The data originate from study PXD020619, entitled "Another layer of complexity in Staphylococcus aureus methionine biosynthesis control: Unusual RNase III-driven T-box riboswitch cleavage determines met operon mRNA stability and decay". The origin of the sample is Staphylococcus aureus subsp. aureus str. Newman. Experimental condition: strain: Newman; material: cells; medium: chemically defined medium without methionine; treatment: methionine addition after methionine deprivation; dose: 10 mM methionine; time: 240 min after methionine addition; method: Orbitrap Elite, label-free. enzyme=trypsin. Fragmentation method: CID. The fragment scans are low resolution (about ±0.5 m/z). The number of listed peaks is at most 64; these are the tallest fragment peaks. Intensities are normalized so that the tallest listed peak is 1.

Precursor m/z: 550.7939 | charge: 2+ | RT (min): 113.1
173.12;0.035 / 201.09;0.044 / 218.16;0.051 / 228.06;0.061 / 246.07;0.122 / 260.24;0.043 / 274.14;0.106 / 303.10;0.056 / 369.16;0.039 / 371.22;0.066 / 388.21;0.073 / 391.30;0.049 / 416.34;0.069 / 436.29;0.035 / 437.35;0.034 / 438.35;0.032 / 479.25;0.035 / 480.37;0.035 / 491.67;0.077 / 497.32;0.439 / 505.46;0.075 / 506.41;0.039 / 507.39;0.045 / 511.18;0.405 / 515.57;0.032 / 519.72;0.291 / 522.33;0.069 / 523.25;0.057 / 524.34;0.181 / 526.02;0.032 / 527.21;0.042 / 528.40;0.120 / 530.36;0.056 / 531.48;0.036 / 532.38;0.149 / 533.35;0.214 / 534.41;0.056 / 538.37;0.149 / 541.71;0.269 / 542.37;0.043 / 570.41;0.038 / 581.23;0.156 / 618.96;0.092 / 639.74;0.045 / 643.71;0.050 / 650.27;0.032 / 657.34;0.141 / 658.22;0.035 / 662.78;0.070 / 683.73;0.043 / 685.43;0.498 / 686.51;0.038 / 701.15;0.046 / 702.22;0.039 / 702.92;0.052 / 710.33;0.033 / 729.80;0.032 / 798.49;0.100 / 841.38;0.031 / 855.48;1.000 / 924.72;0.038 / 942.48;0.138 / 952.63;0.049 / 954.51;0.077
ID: (cam)-TSGIFFMIK
Est. probability: 75%
Also possible: none
Observed mass: 1099.573 Da
What each peak is: 218.16: a2, 228.06: b2-H2O, 246.07: b2, 260.24: y2, 303.10: b3, 388.21: a4, 391.30: y3, 416.34: b4, 538.37: y4, 541.71: prec-H2O 2+, 685.43: y5, 686.51: y5 isotope, 710.33: b6, 798.49: y6, 841.38: b7, 855.48: y7, 942.48: y8, 954.51: b8